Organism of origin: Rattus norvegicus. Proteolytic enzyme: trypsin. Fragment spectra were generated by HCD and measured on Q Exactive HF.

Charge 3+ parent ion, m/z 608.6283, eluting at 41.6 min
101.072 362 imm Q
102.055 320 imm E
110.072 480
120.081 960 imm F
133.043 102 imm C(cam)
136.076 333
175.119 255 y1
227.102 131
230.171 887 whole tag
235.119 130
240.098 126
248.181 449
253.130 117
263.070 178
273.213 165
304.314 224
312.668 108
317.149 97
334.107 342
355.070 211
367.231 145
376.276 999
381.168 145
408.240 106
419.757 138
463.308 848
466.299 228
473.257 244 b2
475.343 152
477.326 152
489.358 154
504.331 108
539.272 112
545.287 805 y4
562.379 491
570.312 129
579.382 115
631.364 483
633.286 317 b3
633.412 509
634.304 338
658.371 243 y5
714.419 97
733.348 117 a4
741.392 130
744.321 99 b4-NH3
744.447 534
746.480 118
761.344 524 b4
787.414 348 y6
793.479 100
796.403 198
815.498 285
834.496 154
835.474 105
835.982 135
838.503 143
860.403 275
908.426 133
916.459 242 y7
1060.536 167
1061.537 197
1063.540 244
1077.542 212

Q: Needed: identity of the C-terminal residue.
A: Arginine, written R.

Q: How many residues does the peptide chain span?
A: 12 residues in total.

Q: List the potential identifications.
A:
  [TMT6plex]-NEC[Carbamidomethyl]QFEELPC[Carbamidomethyl]LR: 0.99
Probably co-isolated: [TMT6plex]-TNSVIAM[Oxidation]DLAVSK[TMT6plex], 3+, precursor 608.35. Ions: y1 (376.28), y2 (463.31), y3 (562.38), b4 (631.36), y4 (633.41), b5 (744.45), b8 (1077.54)